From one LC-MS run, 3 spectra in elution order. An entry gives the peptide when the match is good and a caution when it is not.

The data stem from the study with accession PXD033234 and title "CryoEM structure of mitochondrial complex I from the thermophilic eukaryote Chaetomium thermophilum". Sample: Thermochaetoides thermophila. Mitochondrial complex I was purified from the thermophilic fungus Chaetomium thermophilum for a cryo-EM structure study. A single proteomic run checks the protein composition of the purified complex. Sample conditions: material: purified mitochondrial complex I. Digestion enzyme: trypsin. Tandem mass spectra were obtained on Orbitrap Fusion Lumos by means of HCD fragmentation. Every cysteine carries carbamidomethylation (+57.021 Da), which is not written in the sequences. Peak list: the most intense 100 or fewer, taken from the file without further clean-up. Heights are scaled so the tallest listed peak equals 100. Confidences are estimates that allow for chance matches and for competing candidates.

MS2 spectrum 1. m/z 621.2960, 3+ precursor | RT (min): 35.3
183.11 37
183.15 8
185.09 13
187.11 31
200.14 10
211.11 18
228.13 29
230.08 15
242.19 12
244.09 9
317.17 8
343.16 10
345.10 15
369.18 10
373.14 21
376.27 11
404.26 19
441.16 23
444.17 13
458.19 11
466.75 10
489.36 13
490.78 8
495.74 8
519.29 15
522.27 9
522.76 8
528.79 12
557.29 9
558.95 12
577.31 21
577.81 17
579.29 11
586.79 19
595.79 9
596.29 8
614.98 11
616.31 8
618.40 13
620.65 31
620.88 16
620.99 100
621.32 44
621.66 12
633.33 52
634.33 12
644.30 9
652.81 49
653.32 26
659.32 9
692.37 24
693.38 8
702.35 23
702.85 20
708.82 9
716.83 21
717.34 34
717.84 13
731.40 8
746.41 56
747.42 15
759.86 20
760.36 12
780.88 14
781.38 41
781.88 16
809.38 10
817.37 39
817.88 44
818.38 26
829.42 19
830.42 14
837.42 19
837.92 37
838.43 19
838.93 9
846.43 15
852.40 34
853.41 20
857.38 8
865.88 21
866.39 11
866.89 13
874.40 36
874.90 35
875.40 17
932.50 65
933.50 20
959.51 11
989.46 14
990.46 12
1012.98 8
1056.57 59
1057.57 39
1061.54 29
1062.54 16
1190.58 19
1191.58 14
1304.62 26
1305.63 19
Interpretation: not identified
Measured neutral mass: 1860.866 Da
Several fragments fit a peptide of similar m/z: LNDDVNEEWINDKTR, charge 3, m/z 620.96; its peaks: 228.13 b2 | 343.16 b3 | 404.26 y3 | 458.19 b4 | 519.29 y4 | 633.33 y5 | 746.41 y6 | 932.50 y7 | 1061.54 y8 | 1190.58 y9 | 1304.62 y10

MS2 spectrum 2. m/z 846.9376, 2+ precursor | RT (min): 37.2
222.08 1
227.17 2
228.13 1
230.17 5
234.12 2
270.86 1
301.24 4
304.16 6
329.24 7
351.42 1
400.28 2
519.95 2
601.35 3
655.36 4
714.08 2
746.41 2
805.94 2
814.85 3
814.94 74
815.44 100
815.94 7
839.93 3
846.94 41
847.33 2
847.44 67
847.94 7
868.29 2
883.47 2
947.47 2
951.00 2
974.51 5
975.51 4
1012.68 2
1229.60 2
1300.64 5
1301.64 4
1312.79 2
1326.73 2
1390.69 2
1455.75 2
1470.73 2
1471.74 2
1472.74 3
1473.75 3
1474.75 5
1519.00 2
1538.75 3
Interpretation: no peptide assigned
Measured neutral mass: 1691.861 Da

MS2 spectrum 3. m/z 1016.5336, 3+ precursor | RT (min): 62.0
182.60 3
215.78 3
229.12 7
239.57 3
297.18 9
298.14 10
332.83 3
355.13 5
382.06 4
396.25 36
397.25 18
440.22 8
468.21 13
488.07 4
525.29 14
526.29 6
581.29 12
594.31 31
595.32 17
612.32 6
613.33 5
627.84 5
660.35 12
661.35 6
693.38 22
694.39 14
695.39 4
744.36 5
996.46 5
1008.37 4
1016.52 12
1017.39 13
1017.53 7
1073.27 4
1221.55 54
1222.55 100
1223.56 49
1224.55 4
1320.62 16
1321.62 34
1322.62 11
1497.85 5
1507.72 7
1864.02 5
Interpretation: none found
Measured neutral mass: 3046.579 Da